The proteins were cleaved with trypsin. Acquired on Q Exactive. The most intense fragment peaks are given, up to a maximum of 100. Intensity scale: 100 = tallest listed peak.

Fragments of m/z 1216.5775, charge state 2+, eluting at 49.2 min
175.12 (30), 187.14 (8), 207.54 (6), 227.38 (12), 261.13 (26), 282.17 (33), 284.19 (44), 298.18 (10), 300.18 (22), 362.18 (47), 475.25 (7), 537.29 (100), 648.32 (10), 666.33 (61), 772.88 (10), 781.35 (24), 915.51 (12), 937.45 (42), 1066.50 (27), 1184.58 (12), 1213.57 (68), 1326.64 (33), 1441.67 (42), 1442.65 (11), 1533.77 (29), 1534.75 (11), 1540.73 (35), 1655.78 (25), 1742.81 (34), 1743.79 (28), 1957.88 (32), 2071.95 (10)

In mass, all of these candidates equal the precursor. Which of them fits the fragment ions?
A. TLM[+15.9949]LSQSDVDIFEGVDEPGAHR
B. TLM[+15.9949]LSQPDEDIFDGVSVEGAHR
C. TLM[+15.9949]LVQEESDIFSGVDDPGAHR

A, which is TLM[+15.9949]LSQSDVDIFEGVDEPGAHR. The b and y ion matches total 15 for A, 5 for B and 5 for C.

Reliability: 99%
Identified fragments:
175.12 → y1
537.29 → y5
666.33 → y6
781.35 → y7
937.45 → y9
1066.50 → y10
1213.57 → y11
1326.64 → y12
1441.67 → y13
1540.73 → y14
1655.78 → y15
1742.81 → y16
1957.88 → y18
362.18 → b3
475.25 → b4
648.32 → y6-H2O
298.18 → b3-CH4SO
187.14 → a2
1184.58 → precursor-CH4SO²⁺
261.13 → internal LM[+15.9949]